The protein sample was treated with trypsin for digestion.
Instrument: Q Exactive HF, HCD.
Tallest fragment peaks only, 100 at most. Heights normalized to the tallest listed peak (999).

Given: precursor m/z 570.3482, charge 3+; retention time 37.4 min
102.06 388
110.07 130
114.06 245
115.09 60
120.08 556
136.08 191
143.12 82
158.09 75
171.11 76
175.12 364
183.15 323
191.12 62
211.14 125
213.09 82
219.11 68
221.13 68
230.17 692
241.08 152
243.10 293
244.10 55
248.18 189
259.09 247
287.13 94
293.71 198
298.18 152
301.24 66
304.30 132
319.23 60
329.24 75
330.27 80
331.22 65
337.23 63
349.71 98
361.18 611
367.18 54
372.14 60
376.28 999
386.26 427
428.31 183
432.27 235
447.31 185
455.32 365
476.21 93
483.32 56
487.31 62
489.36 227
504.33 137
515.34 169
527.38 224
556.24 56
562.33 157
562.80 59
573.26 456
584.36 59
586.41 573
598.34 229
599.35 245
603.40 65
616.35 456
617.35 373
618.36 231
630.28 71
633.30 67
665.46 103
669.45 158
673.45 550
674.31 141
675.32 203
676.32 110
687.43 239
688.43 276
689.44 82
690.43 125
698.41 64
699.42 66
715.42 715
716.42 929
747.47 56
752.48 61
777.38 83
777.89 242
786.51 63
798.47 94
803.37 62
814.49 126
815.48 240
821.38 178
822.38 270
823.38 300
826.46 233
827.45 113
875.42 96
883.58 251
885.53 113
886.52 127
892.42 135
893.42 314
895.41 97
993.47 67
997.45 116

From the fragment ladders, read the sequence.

Given a precursor m/z of 570.3482 and a charge of 3+, the neutral mass equals 1708.023 Da.

Series: y; read from: C-terminus; start: water plus a proton (19.018):
y1 376.28: +357.26 = K(+229.16)
y2 489.36: +113.08 = L/I
y3 586.41: +97.05 = P
y4 673.45: +87.04 = S
y6 883.58: +210.13 = possibly L/I + P
MH+ exceeds the last y ion by 825.45, corresponding to an open gap

In the b series, reading runs from the N-terminus and begins at a proton (1.007):
b1 114.06: +113.05 = A with the terminal +42.01
b2 243.10: +129.04 = E
b3 372.14: +129.04 = E
b5 826.46: +454.32 = possibly K(+229.16) + P

Sequence with mass gaps: (+42.01)-AEE(454.32 Da)(210.13 Da)SPLK(+229.16). Leu and Ile weigh the same, so both are written L.

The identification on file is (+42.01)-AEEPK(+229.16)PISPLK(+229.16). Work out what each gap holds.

- PK(+229.16): calculated 454.311, observed 454.32
- PI: calculated 210.137, observed 210.13
Its calculated mass is 1708.018 Da, and the precursor gives 1708.023.

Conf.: very strong
Fragment ions: imm. E = 102.06 | b1 = 114.06 | tag ion = 230.17 | b2 = 243.10 | y3^2+ = 293.71 | y4^2+ = 337.23 | b3 = 372.14 | y1 = 376.28 | y2 = 489.36 | y3 = 586.41 | y8^2+ = 669.45 | y4 = 673.45 | b5 = 826.46 | y6 = 883.58
Another precursor seems to contribute: (+229.16)-TTPSVVAFTPDGER (3+), giving y1 = 175.12 | y3 = 361.18 | b2 = 432.27 | y4 = 476.21 | y5 = 573.26 | b4 = 616.35 | y6 = 674.31 | b5 = 715.42 | b6 = 814.49 | y7 = 821.38 | b7 = 885.53 | y8 = 892.42